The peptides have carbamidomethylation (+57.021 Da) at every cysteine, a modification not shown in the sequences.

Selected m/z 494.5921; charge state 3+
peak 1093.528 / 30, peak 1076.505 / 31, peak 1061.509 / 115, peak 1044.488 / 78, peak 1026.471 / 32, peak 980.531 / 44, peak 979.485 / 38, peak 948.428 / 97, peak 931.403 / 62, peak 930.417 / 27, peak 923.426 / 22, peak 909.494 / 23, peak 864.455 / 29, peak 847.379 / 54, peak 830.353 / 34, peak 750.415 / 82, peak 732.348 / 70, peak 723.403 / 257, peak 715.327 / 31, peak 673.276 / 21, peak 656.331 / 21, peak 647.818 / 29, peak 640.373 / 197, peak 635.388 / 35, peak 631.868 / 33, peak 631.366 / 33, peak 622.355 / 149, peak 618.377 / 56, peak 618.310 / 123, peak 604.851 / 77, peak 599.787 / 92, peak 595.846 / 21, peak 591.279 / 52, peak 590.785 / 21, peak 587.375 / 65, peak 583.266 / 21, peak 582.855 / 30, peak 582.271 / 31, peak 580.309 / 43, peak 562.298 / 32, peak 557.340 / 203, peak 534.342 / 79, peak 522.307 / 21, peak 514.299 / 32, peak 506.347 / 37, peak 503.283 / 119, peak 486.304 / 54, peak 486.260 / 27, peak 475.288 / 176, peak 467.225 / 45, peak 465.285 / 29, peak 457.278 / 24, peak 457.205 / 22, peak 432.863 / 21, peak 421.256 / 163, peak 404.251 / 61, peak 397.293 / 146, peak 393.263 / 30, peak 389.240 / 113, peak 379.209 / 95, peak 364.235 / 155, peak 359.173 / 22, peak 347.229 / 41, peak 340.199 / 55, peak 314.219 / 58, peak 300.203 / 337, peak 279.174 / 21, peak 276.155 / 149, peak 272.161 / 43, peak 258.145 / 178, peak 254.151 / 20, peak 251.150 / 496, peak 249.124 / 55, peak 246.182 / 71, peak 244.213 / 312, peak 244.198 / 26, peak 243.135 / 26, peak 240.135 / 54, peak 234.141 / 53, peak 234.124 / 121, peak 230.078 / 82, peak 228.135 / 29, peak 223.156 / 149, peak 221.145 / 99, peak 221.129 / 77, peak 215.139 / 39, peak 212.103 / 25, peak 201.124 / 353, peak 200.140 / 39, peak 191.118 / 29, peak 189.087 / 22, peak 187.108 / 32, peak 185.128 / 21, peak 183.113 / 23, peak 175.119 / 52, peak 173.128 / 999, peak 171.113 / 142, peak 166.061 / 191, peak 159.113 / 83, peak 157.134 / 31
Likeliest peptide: GLIHITDNDNIEK [high]
Modifications: none; Backbone bonds with an ion: 10 of 12; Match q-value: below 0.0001; Protein: Ubiquitin-activating enzyme, putative (EHI_020270, C4M7T9); Protein positions: 446-458; Organism: Entamoeba histolytica; Measured neutral mass: 1480.754 Da
Interpreted peaks:
b2: 171.11
y2-H2O: 258.15
y2: 276.16
internal LIH: 364.24
y3: 389.24
a4: 393.26
b4: 421.26
internal NDNI: 457.21
internal IHIT: 465.29
internal HITD: 467.23
y4-NH3: 486.26
y4: 503.28
a5: 506.35
b5: 534.34
y10-H2O^2+: 590.79
y10-NH3^2+: 591.28
y10^2+: 599.79
y5: 618.31
b6: 635.39
y11-NH3^2+: 647.82
y11^2+: 656.33
y6-NH3: 715.33
y6: 732.35
b7: 750.42
y7-NH3: 830.35
y7: 847.38
b8: 864.46
y8-H2O: 930.42
y8-NH3: 931.40
y8: 948.43
b9: 979.49
y9-NH3: 1044.49
y9: 1061.51
b10-NH3: 1076.51
b10: 1093.53

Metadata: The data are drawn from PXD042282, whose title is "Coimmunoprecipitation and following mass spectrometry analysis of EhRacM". organism=Entamoeba histolytica HM-1:IMSS. DSP crosslinking, anti-HA agarose immunoprecipitation, HA-peptide elution; SP3 cleanup, reduction/alkylation, on-bead trypsin digestion; nanoLC C18 reverse-phase, Orbitrap Fusion Lumos DDA with HCD; Mascot/Scaffold search. Conditions of this sample: strain: HM-1:IMSS; material: trophozoites; genotype: HA-EhRacM overexpression; treatment: DSP crosslinking; medium: BIS medium; extract: anti-HA co-immunoprecipitation eluate. Protease for the digest: trypsin. The instrument in this experiment was Orbitrap Fusion Lumos.